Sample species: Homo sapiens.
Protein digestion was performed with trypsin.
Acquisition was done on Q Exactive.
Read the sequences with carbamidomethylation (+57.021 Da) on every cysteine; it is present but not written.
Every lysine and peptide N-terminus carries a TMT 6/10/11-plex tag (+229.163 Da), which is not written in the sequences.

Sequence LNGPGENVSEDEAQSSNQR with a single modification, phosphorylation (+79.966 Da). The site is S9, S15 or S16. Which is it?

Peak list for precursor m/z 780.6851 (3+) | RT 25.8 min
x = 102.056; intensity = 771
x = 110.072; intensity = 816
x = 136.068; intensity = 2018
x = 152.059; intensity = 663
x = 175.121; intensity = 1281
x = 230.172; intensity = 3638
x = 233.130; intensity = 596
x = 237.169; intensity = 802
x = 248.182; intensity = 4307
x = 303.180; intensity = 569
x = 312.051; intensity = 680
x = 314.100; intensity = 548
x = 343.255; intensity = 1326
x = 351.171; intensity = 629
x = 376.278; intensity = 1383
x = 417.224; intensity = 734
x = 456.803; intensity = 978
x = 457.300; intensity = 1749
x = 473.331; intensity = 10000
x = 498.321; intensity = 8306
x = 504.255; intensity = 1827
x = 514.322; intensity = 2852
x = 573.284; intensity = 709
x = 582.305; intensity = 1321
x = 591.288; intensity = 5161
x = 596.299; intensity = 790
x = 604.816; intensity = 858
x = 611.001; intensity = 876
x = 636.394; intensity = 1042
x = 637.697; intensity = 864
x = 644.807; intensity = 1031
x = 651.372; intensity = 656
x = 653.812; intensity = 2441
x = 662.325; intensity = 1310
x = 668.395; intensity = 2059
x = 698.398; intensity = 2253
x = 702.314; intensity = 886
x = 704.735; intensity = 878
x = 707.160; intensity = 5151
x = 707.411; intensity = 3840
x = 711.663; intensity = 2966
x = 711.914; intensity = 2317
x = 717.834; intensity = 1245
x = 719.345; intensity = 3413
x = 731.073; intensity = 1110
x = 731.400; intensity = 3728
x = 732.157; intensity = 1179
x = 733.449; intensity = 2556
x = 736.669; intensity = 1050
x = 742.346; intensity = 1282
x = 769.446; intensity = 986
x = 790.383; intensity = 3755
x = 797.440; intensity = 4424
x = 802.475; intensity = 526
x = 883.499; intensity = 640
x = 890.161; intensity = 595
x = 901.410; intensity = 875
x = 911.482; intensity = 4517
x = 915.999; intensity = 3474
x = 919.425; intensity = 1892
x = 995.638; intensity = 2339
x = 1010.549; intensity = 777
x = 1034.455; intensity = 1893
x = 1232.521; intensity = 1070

The modified site is S9, giving LNGPGENVS(+79.97)EDEAQSSNQR. y5 at 591.288, y6 at 719.345 and y7 at 790.383: consistent with S9, not with S15. A modification at S9 accounts for y5 at 591.288, y6 at 719.345 and y7 at 790.383, whereas one at S16 does not.

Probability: 0.99
Fragment ions: 102.056 (Imm-E), 175.121 (y1), 230.172 (whole tag), 303.180 (y2), 343.255 (b1), 351.171 (y6-H2O 2+), 417.224 (y3), 457.300 (b2), 504.255 (y4), 514.322 (b3), 591.288 (y5), 651.372 (b5-NH3), 668.395 (b5), 702.314 (y6-NH3), 719.345 (y6), 769.446 (a6), 790.383 (y7), 797.440 (b6), 901.410 (y8-H2O), 911.482 (b7), 919.425 (y8), 1010.549 (b8), 1034.455 (y9), 1232.521 (y11-H3PO4)